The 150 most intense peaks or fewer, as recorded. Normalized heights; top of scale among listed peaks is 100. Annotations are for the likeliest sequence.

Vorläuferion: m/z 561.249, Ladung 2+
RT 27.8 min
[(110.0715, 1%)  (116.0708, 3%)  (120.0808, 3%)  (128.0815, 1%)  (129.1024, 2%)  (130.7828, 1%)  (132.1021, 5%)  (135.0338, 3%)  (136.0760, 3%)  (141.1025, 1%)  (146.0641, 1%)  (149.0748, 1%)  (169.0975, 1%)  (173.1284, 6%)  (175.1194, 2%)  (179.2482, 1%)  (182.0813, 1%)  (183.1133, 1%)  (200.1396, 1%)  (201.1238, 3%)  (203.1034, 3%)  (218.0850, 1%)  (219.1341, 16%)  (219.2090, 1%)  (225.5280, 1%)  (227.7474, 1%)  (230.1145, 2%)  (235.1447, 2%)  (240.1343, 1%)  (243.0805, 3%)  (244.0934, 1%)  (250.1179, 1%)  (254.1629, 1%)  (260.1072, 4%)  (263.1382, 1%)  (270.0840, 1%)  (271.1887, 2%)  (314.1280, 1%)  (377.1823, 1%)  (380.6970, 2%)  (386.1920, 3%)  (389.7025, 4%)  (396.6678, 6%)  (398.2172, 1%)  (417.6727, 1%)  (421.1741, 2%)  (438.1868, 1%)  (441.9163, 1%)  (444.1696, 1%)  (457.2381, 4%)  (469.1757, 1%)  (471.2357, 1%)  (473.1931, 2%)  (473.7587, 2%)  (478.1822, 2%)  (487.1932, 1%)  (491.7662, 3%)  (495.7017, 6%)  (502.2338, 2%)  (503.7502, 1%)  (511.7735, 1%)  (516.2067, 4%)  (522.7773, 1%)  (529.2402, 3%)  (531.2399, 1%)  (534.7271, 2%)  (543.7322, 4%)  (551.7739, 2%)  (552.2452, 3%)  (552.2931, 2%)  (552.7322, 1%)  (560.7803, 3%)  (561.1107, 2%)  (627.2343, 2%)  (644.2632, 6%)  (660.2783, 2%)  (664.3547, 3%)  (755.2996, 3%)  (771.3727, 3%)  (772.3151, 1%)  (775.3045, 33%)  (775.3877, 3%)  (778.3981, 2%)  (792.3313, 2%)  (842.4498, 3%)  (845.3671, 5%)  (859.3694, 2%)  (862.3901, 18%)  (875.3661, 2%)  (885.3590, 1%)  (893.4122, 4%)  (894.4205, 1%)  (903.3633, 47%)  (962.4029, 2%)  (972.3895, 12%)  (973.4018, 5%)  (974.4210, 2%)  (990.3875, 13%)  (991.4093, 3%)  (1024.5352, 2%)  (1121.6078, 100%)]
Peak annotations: 132.1021 -> y1 +I; 219.1341 -> y2 +S; 862.3901 -> y7; 260.1072 -> b2 +MQ; 531.2399 -> b4 +DR; 660.2783 -> b5 +E; 775.3045 -> b6 +D; 903.3633 -> b7 +Q; 990.3875 -> b8 +S; 495.7017 -> b8(2+); 201.1238 -> y2-18; 845.3671 -> y7-17; 243.0805 -> b2-17; 885.3590 -> b7-18; 972.3895 -> b8-18; 487.1932 -> b8-17(2+); 875.3661 -> a7; 962.4029 -> a8; 552.2452 -> precursor-18(2+); 552.7322 -> precursor-17(2+); 244.0934 -> internal QD; 516.2067 -> internal DRED; 529.2402 -> internal QDRE
Proposed sequence: MQDREDQSI
Reliability: firm, 99%
Modified residues: none | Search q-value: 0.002 | From protein: Myosin-9 (MYH9, P35579) | Residues: 162-170 | Residues the ladder does not order: M1-Q2, D3-R4

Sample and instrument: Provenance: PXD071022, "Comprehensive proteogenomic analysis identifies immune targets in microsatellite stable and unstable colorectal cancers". Sample: Homo sapiens. Sample conditions: material: primary tumor tissue (colon); clinical group: colorectal adenocarcinoma; extract: HLA class I peptides (W6/32 immunoprecipitation). These are peptides measured without any protease digest. MS/MS acquired on Orbitrap Ascend.